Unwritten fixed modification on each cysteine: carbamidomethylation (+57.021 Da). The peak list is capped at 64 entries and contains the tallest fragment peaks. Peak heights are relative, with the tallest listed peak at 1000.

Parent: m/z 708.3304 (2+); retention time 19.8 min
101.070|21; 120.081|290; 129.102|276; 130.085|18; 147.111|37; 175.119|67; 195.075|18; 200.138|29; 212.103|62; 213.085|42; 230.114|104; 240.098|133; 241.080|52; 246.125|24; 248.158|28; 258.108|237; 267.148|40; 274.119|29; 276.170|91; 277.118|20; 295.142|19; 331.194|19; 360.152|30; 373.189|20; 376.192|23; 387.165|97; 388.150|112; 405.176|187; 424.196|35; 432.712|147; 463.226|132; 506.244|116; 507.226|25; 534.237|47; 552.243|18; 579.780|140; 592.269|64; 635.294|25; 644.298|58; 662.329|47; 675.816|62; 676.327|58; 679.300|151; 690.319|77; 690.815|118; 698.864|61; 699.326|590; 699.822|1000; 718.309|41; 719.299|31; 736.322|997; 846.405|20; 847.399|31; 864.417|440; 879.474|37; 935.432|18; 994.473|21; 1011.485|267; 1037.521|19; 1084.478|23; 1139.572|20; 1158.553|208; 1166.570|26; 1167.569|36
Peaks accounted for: 175.119 (y1 +R) | 376.192 (y3 +SN) | 463.226 (y4 +S) | 592.269 (y5 +E) | 679.300 (y6 +S) | 736.322 (y7 +G) | 864.417 (y8 +K) | 432.712 (y8^2+) | 1011.485 (y9 +F) | 506.244 (y9^2+) | 1158.553 (y10 +F) | 579.780 (y10^2+) | 644.298 (y11^2+ +E) | 258.108 (b2 +QE) | 405.176 (b3 +F) | 552.243 (b4 +F) | 718.309 (y7-18) | 719.299 (y7-17) | 360.152 (y7-17^2+) | 846.405 (y8-18) | 424.196 (y8-17^2+) | 635.294 (y11-18^2+) | 240.098 (b2-18) | 241.080 (b2-17) | 387.165 (b3-18) | 388.150 (b3-17) | 534.237 (b4-18) | 662.329 (b5-18) | 935.432 (b8-18) | 101.070 (a1) | 230.114 (a2) | 699.326 (parent-18^2+) | 699.822 (parent-17^2+) | 267.148 (internal FF-28) | 276.170 (internal FK) | 277.118 (internal EF) | 295.142 (internal FF) | 120.081 (imm F)
Shortlist:
* QEFFKGSESSNR [0.99]
Modifications: none
Elemental formula: C60H90N18O22
Calculated monoisotopic mass: 1414.6477 Da
Matched intensity: 83%
Bond coverage: 10 of 11
Observed mass: 1414.646 Da
Residues the ladder does not order: S10-N11

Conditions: Conditions of this sample: run type: standard. Fragmentation used: HCD. No biological sample was used; the peptides were synthesised.